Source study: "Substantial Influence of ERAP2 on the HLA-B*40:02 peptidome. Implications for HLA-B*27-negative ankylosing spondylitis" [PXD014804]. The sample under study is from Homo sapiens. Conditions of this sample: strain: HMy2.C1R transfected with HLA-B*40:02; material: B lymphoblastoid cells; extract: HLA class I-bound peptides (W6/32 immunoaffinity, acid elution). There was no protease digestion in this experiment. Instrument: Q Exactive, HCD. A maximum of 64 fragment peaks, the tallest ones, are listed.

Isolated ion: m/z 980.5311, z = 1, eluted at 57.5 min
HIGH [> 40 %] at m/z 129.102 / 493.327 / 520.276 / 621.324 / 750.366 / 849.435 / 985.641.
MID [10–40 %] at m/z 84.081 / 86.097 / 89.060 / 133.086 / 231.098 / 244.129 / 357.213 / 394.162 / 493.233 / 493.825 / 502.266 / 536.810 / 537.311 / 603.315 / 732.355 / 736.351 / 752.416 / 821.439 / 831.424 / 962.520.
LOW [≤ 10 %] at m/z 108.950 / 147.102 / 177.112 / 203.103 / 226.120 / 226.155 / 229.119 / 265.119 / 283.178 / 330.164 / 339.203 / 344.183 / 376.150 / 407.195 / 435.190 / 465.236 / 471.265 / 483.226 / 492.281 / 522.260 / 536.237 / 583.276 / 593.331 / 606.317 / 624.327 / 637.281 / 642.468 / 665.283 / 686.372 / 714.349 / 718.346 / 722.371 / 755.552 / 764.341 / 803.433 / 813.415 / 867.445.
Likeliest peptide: IDKYTEVL, probability 99%
Modified residues: none
Monoisotopic mass: 979.5226 Da
Precursor mass error: +1.2 ppm
Bond coverage: 7 of 7
Organism: Homo sapiens
Peak assignments:
84.08	imm(K-NH3)
86.10	imm(L/I)
203.10	int(TE-CO)
229.12	b2
231.10	int(TE)
244.13	int(DK)
265.12	int(YT)
330.16	int(TEV)
357.21	b3
376.15	int(YTE-H2O)
394.16	int(YTE)
407.20	int(DKY)
492.28	a4
502.27	b4-H2O
520.28	b4
593.33	a5
603.32	b5-H2O
606.32	y5-H2O
621.32	b5
624.33	y5
722.37	a6
732.36	b6-H2O
750.37	b6
752.42	y6
821.44	a7
831.42	b7-H2O
849.44	b7
867.45	y7
962.52	precursor-H2O